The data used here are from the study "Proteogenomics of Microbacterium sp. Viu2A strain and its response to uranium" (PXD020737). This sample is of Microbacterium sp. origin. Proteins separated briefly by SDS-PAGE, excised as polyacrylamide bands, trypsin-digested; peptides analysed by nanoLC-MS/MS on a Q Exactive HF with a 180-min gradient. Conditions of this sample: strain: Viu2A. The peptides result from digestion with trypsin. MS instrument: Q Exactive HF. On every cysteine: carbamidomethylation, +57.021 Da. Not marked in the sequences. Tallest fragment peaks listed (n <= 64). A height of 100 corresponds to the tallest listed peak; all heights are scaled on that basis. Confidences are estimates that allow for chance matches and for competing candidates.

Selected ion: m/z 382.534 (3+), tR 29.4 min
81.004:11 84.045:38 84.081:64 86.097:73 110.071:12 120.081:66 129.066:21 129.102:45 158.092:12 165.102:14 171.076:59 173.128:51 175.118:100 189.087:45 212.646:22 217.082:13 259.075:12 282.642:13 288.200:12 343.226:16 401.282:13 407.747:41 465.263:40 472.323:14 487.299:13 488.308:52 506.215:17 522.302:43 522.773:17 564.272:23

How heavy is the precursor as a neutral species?
The m/z less the proton mass (1.00728), all multiplied by 3, is 1144.580 Da.

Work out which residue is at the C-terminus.
Arginine, i.e. R.

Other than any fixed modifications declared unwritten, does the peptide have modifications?
No, none to report.

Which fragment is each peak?
175.12: y1
86.10: imm(L/I)
189.09: a2
407.75: y7 2+
465.26: y8 2+
84.05: imm(E-H2O)
522.77: y9 2+
343.23: y6 2+
472.32: y4
217.08: b2
401.28: y3
158.09: y1-NH3
288.20: y2

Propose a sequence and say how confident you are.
{"TDDEGRALLR": "near certain"}